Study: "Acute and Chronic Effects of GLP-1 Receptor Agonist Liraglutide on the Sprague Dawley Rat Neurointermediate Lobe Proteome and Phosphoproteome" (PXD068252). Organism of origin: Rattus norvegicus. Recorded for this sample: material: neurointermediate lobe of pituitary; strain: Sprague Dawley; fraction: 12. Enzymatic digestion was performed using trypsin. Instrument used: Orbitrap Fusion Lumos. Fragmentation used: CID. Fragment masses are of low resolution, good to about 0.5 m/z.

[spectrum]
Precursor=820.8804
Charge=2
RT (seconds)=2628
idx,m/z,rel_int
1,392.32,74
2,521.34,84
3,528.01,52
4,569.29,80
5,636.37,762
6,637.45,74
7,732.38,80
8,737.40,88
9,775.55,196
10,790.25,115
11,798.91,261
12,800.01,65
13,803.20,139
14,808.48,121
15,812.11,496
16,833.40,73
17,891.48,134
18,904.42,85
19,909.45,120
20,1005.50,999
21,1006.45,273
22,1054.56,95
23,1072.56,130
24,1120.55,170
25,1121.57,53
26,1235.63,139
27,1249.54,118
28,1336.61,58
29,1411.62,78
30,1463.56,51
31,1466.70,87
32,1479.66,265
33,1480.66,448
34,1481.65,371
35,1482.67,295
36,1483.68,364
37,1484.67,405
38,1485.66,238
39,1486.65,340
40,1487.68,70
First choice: [+304.2071]-SEDTATYYC[+57.0215]AR [0.99]
Modified residues: a TMTpro tag on the N-terminus and carbamidomethylation on C9 | Formula: C63[13C]7H106N16[15N]2O25S | Bonds covered: 9 of 10 | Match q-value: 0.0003 | Observed mass: 1639.746 Da | Stretches of unproven order: C9-A10
Annotation: y4+ (569.29); y5+ (732.38); y6+ (833.40); y7+ (904.42); y8+ (1005.50); y9+ (1120.55); y10+ (1249.54); b1+ (392.32); b2+ (521.34); b3+ (636.37); b4+ (737.40); b5+ (808.48); b6+ (909.45); b7+ (1072.56); b8+ (1235.63); b10+ (1466.70); b6-H2O+ (891.48); b7-H2O+ (1054.56); precursor-H2O++ (812.11); b3+ isotope (637.45); y8+ isotope (1006.45); y9+ isotope (1121.57)